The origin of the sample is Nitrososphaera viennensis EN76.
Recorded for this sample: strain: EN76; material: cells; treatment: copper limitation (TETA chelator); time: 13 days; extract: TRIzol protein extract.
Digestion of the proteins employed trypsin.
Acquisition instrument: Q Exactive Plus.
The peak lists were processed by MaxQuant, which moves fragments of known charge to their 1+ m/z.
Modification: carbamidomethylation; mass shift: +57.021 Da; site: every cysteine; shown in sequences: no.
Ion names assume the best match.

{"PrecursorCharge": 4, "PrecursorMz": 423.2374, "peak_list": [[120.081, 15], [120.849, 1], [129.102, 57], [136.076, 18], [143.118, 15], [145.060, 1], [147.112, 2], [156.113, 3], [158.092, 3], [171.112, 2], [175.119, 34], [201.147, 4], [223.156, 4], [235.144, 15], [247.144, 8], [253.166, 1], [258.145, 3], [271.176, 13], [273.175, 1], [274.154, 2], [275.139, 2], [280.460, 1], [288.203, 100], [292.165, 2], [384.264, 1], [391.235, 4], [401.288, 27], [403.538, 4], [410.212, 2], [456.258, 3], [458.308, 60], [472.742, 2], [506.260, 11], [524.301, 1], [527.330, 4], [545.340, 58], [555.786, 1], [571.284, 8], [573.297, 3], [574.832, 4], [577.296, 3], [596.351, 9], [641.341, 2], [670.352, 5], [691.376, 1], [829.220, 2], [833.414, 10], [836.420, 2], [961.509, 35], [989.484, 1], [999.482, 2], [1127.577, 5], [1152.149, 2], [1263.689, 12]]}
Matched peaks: [(175.119, "y1"), (288.203, "y2"), (401.288, "y3"), (201.147, "y3++"), (458.308, "y4"), (545.340, "y5"), (273.175, "y5++"), (292.165, "b2"), (391.235, "b3"), (506.260, "b4"), (577.296, "b5"), (961.509, "b8"), (573.297, "b10++"), (158.092, "y1-NH3"), (271.176, "y2-NH3"), (384.264, "y3-NH3"), (527.330, "y5-H2O"), (691.376, "y13-NH3++"), (274.154, "b2-H2O"), (275.139, "b2-NH3"), (472.742, "b8-NH3++"), (1127.577, "b10-H2O"), (143.118, "internal GI-CO"), (145.060, "internal SG"), (171.112, "internal GI"), (258.145, "internal SGI"), (456.258, "internal DALR"), (136.076, "imm(Y)")]
ID: KYVDALRDPSSGILR, probability 0.99
PTMs: none; Molecular formula: C74H124N22O23; Explained intensity: 70%; Backbone bonds with an ion: 10 of 14; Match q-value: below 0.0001; Protein's organism: Nitrososphaera viennensis; Residues whose order the peaks leave open: K1-Y2, L6-D8, P9-S10